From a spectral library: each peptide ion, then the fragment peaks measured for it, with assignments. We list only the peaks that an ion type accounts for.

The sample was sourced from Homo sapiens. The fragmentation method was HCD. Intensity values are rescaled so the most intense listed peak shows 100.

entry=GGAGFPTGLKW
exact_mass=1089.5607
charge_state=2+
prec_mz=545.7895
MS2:
101.071: 2 <internal GA-CO>
115.050: 5 <b2>
120.081: 37 <imm. F>
129.066: 3 <internal GA>
159.092: 7 <imm. W>
171.112: 2 <internal GL>
186.087: 12 <b3>
199.107: 3 <internal PT>
205.097: 11 <y1>
215.114: 7 <a4>
242.187: 3 <internal LK>
243.109: 26 <b4>
256.129: 6 <internal PTG>
299.207: 2 <internal GLK>
316.165: 2 <y2-NH3>
333.192: 24 <y2>
351.202: 18 <y6++>
362.182: 55 <a5>
369.213: 18 <internal PTGL>
372.164: 3 <b5-H2O>
390.176: 16 <b5>
424.737: 3 <y7++>
446.275: 2 <y3>
497.308: 24 <internal PTGLK>
503.299: 7 <y4>
604.345: 6 <y5>
683.389: 7 <y6-H2O>
701.397: 100 <y6>
740.371: 5 <b9-H2O>
758.383: 3 <b9>
848.466: 9 <y7>
905.486: 15 <y8>
Estimated probability: 99%